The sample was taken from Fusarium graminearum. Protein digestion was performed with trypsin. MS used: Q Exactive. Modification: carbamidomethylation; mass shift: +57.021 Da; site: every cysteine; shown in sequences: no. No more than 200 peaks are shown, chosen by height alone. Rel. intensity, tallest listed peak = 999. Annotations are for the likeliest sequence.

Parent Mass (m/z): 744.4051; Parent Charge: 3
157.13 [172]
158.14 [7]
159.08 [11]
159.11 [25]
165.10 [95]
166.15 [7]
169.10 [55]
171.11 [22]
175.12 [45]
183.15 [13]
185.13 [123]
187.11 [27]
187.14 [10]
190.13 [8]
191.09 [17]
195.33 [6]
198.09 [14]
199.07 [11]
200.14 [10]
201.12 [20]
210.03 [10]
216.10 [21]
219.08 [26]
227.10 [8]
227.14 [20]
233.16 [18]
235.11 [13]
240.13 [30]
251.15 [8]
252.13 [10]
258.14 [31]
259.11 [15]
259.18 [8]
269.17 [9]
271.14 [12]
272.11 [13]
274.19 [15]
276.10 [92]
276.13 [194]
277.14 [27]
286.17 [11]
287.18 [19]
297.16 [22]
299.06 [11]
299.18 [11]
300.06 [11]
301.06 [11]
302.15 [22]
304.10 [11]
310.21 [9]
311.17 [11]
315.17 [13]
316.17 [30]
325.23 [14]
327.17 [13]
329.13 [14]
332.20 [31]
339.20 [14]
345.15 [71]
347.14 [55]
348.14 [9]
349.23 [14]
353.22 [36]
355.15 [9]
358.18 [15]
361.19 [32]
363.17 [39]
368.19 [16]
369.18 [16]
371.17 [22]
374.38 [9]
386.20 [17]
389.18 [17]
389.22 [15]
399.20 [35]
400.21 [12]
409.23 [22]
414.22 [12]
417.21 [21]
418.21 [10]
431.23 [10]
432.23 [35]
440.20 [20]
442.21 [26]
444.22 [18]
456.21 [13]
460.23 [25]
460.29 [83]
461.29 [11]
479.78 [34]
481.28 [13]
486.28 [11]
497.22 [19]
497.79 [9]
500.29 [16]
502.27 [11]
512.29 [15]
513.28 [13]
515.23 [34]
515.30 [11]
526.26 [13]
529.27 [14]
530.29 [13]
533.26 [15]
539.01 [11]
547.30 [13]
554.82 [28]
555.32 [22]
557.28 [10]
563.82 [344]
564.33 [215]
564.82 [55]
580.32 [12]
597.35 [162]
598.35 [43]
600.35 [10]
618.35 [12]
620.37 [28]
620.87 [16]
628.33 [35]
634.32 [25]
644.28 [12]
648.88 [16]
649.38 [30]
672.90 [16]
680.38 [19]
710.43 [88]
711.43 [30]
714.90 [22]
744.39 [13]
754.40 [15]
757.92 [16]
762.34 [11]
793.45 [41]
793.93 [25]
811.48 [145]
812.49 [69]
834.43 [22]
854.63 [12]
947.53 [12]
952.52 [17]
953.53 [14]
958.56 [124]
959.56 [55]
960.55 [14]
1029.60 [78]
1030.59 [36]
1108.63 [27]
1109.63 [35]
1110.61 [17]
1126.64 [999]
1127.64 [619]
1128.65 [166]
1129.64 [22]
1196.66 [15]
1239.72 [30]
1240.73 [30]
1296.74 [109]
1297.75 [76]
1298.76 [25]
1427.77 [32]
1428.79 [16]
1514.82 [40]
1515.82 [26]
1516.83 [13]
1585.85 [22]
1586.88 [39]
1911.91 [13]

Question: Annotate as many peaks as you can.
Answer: 157.13 (a2), 158.14 (a2 isotope), 159.08 (int. AS), 159.11 (int. SV-CO), 169.10 (int. PA), 171.11 (int. VA), 175.12 (y1), 185.13 (b2), 187.11 (int. SV), 191.09 (int. SM-CO), 198.09 (int. QS-H2O), 216.10 (int. QS), 219.08 (int. SM), 240.13 (int. SVA-H2O), 258.14 (int. SVA), 274.19 (y2), 276.10 (int. SMG), 276.13 (int. FQ), 277.14 (int. FQ isotope), 297.16 (int. QSV-H2O), 299.18 (y5^2+), 302.15 (int. MGL), 315.17 (int. QSV), 316.17 (int. PAF), 332.20 (b3), 339.20 (int. GLPA), 345.15 (int. FQS-H2O), 347.14 (int. ASMG), 363.17 (int. FQS), 386.20 (int. QSVA), 417.21 (int. PAFT), 418.21 (int. PAFT isotope), 460.29 (y4), 461.29 (y4 isotope), 479.78 (y8^2+), 515.30 (y9^2+), 529.27 (b5-H2O), 547.30 (b5), 554.82 (y10-H2O^2+), 555.32 (y10-H2O^2+ isotope), 563.82 (y10^2+), 564.33 (y10^2+ isotope), 564.82 (y10^2+ 2nd isotope), 580.32 (y5-NH3), 597.35 (y5), 598.35 (y5 isotope), 620.37 (y11^2+), 620.87 (y11^2+ isotope), 648.88 (y12^2+), 710.43 (y6), 711.43 (y6 isotope), 757.92 (y14^2+), 811.48 (y7), 812.49 (y7 isotope), 958.56 (y8), 959.56 (y8 isotope), 960.55 (y8 2nd isotope), 1029.60 (y9), 1108.63 (y10-H2O), 1109.63 (y10-NH3), 1126.64 (y10), 1127.64 (y10 isotope), 1128.65 (y10 2nd isotope), 1239.72 (y11), 1296.74 (y12), 1297.75 (y12 isotope), 1298.76 (y12 2nd isotope), 1427.77 (y13), 1514.82 (y14), 1515.82 (y14 isotope), 1516.83 (y14 2nd isotope), 1585.85 (y15)

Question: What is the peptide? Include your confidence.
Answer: AIFQSVASMGLPAFTIHSVVR
How sure: 0.99

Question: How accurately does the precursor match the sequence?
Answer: Using the theoretical m/z of 744.4050, one obtains an error of +0.1 ppm.